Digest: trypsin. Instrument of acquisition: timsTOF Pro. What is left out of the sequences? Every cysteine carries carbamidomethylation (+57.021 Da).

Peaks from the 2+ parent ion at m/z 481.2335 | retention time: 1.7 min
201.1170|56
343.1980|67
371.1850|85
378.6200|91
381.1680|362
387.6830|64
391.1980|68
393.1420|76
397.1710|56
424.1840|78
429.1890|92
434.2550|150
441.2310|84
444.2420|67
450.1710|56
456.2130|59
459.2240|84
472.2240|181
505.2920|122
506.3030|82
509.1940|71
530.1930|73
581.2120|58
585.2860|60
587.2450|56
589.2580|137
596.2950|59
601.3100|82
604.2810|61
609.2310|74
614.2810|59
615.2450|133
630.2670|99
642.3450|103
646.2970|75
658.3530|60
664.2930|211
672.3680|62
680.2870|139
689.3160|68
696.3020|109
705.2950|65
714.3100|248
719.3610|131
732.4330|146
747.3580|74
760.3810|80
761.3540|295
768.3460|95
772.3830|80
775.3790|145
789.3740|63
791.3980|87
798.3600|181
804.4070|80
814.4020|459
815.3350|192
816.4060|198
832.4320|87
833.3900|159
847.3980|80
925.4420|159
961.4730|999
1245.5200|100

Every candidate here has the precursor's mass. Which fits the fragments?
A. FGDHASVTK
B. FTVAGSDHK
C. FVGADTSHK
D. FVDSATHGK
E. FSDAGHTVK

A fits best. b and y ion matches: 6 for A, 2 for B, 1 for C, 1 for D and 2 for E.

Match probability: 0.99
Peak identities:
y4	434.2550
y5 +A	505.2920
y6 +H	642.3450
y8 +GD	814.4020
b6	615.2450
b7 +V	714.3100
b7-H2O	696.3020
prec-H2O++	472.2240